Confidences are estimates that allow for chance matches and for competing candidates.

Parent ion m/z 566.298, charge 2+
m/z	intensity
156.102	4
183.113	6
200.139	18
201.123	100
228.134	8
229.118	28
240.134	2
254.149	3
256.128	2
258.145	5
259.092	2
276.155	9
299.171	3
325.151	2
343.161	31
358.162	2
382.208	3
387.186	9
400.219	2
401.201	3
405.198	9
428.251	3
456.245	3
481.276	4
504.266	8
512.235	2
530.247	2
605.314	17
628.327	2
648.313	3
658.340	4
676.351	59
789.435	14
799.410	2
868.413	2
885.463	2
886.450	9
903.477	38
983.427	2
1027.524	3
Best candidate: DINIATVEEK
Probability correct: 99%
Not ruled out: none
Calculated monoisotopic mass: 1130.5819 Da
Share of listed intensity explained: 91%
Bonds covered: 7 of 9
From protein: Thiamine-binding protein domain-containing protein (aq_2067, O67847)
Location: 146-155
Organism: Aquifex aeolicus
Stretches of unproven order: D1-I2, E9-K10
Identified fragments:
a2 201.123
y6 676.351
y8 903.477
b3 343.161
b2 229.118
internal IN-CO 200.139
y5 605.314
y7 789.435
y2 276.155
y8-NH3 886.450
y3 405.198
y3-H2O 387.186
y4 504.266
internal IN 228.134
y2-H2O 258.145
y6-H2O 658.340
b4 456.245
internal ATVE 401.201
a4 428.251
internal NIA 299.171
b3-H2O 325.151
internal NIAT 400.219
y8-H2O 885.463
b6 628.327
internal EE 259.092
internal VEE 358.162

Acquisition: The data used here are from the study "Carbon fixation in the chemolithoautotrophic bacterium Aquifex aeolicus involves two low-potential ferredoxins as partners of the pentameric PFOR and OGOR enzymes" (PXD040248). Sample: Aquifex aeolicus. Experimental condition: strain: VF5; material: cells; medium: SME mineral medium with H2/CO2 and thiosulfate; time: late exponential phase; extract: soluble fraction. Digestion was done with trypsin. Mass spectrometer Q Exactive, fragmentation HCD.